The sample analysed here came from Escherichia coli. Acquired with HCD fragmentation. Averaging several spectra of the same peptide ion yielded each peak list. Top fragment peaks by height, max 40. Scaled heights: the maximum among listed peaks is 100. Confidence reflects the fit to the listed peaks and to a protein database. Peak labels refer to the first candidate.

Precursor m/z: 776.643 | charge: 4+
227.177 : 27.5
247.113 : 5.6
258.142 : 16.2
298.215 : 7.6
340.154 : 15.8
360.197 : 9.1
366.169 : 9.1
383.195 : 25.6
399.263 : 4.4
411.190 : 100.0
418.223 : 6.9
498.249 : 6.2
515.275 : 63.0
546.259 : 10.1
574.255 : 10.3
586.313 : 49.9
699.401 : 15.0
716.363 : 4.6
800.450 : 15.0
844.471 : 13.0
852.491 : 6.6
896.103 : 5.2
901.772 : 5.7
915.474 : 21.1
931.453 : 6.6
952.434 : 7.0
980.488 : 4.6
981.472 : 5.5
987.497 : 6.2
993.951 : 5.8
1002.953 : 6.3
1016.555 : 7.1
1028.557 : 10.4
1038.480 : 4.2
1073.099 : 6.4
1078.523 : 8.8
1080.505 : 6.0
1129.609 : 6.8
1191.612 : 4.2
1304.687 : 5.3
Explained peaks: 418.22: y3, 515.28: y4, 258.14: y4^2+, 586.31: y5, 699.40: y6, 800.45: y7, 915.47: y8, 1028.56: y9, 1129.61: y10, 227.18: b2, 298.22: b3, 399.26: b4, 498.25: y4-17
Likeliest peptide: LLATPSTCVQFKPHCSNFTLDTIAPGWR (prob. 90%)
Explained intensity: 45%; Protein match: 3',5'-cyclic adenosine monophosphate phosphodiesterase CpdA (cpdA, P0AEW4); Position in protein: 217-244